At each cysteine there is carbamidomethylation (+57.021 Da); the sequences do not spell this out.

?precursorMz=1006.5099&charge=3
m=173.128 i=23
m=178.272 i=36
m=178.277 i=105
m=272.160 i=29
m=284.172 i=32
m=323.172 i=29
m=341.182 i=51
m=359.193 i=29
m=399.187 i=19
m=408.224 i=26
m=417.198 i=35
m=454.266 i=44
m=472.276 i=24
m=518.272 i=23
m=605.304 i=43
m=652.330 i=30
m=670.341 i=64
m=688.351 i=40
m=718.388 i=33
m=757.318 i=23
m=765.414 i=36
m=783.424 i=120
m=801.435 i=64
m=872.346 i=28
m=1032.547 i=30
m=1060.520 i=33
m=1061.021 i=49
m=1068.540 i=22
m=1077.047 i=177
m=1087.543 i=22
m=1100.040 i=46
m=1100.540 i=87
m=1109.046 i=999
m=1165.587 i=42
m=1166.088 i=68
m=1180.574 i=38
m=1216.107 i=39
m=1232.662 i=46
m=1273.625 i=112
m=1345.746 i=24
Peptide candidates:
- GITSIDTLPPNVSM(+15.99)DDISLNTVISSFHK: 99%
Monoisotopic mass: 3016.5063 Da
Share of listed intensity explained: 85%
Backbone bonds with an ion: 14 of 27
Protein: Topoisomerase 1-associated factor 1 (TOF1, P53840)
Protein positions: 232-259
Neutral mass: 3016.508 Da
Order taken from the database: G1-T3, P10-D16, S18-L19, N20-V22, S25-F26, H27-K28
Peaks accounted for: {"b3": 272.160, "y2": 284.172, "b4-H2O": 341.182, "b4": 359.193, "PPNV internal": 408.224, "TSID internal": 417.198, "b5-H2O": 454.266, "b5": 472.276, "y4": 518.272, "y5": 605.304, "b7-H2O": 670.341, "b7": 688.351, "y6": 718.388, "b8-H2O": 783.424, "b8": 801.435, "y9": 1032.547, "y19++": 1060.520, "y19++ isotope": 1061.021, "y20-CH4SO++": 1077.047, "y20-H2O++": 1100.040, "y20-NH3++": 1100.540, "y20++": 1109.046, "y21++": 1165.587, "y21++ isotope": 1166.088, "y22++": 1216.107, "y11": 1232.662, "y23++": 1273.625, "y12": 1345.746}

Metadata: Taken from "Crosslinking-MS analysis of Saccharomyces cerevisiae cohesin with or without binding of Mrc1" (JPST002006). The material is from Saccharomyces cerevisiae. Sample conditions: material: purified proteins (cohesin, Tof1-Csm3, Chl1); treatment: with Mrc1; extract: size exclusion chromatography crosslink enrichment; fraction: SEC fraction 7. Peptides were generated by digestion with trypsin. The mass spectrometer was Orbitrap Fusion Lumos.